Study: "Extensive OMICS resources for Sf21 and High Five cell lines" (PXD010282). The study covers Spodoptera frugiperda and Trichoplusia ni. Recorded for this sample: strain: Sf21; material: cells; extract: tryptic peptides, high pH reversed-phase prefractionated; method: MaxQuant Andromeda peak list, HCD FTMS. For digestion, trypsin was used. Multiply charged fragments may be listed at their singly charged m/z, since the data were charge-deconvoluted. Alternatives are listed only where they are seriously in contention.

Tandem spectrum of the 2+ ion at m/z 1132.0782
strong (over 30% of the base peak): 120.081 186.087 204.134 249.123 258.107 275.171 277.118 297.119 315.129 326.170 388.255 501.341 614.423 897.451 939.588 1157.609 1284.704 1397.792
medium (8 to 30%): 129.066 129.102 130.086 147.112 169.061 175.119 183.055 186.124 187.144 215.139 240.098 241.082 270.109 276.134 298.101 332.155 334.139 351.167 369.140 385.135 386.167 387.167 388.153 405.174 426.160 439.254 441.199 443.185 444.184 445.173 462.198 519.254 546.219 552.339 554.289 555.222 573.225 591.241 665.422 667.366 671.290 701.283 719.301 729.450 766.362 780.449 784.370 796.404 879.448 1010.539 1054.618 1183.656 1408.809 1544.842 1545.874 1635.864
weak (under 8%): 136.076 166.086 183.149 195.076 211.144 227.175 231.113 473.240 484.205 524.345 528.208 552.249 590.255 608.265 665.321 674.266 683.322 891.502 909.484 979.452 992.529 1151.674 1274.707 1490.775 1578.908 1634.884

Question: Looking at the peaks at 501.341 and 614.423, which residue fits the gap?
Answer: The observed gap, 113.082, agrees with the residue mass of leucine or isoleucine (L/I), 113.084.

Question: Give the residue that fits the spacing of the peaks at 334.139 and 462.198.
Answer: Gap: 128.059 | Match: glutamine (Q) | Residue mass: 128.059

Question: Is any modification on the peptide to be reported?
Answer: No, there is none to report.

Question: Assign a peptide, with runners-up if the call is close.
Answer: FEGQEQFLTEDPLDLLLAGK (99%)

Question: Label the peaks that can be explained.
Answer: 939.59 is y9; 277.12 is b2; 388.26 is y4; 275.17 is y3; 326.17 is DPL internal; 120.08 is imm. F; 1284.70 is y12; 204.13 is y2; 186.09 is GQ internal; 258.11 is QE internal; 501.34 is y5; 249.12 is a2; 1397.79 is y13; 315.13 is EGQ internal; 614.42 is y6; 297.12 is EGQ-H2O internal; 1054.62 is y10; 439.25 is PLDL internal; 552.34 is PLDLL internal; 147.11 is y1; 701.28 is b6-H2O; 129.10 is y1-H2O; 441.20 is DPLD internal; 240.10 is QE-H2O internal; 387.17 is EQF-H2O internal; 1183.66 is y11; 334.14 is b3; 591.24 is b5; 719.30 is b6; 462.20 is b4; 215.14 is LT internal; 573.23 is b5-H2O; 405.17 is EQF internal; 665.42 is PLDLLL internal; 129.07 is AG internal; 186.12 is y2-H2O; 444.18 is b4-H2O; 729.45 is y7; 443.19 is GQEQ internal; 445.17 is b4-NH3; 130.09 is y1-NH3; 276.13 is QF internal; 386.17 is QEQ internal; 187.14 is LT-CO internal; 227.18 is LL internal; 211.14 is PL internal; 979.45 is b8; 183.15 is PL-CO internal